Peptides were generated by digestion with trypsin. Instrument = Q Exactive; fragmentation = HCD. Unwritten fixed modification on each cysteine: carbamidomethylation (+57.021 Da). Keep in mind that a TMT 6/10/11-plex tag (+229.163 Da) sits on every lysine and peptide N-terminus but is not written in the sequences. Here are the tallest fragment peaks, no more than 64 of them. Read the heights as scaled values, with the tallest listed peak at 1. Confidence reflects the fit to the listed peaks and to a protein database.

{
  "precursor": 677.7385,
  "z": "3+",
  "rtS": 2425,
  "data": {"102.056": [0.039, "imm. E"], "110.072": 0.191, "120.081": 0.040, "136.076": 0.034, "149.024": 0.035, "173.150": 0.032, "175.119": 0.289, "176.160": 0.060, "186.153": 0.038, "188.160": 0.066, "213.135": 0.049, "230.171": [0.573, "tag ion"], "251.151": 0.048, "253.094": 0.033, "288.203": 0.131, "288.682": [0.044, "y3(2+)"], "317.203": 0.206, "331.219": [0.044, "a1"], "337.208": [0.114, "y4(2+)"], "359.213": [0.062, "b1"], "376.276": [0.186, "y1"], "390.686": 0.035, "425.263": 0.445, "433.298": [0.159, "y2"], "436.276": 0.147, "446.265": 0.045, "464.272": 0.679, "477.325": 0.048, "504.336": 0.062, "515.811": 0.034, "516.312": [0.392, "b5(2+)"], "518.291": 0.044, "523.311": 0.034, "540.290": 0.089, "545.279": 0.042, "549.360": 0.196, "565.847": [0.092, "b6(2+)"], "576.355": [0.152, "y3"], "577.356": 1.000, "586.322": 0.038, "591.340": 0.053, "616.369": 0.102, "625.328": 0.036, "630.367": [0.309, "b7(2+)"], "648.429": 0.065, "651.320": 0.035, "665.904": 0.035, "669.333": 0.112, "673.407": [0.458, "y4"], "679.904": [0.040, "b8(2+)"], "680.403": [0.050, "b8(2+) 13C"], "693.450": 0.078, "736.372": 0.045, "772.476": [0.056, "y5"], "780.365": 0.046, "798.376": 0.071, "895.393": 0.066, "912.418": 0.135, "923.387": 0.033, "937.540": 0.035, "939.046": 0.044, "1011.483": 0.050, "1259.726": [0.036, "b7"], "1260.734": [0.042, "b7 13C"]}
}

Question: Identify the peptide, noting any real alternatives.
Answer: {"ESLKDVEVPE(+14.02)GK": "90%"}

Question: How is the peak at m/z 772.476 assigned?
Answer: At m/z 772.476: y5, corresponding to the last 5 residues (VPEGK), charge 1+.

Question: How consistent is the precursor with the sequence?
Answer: Computed m/z 677.7362, giving +3.4 ppm error.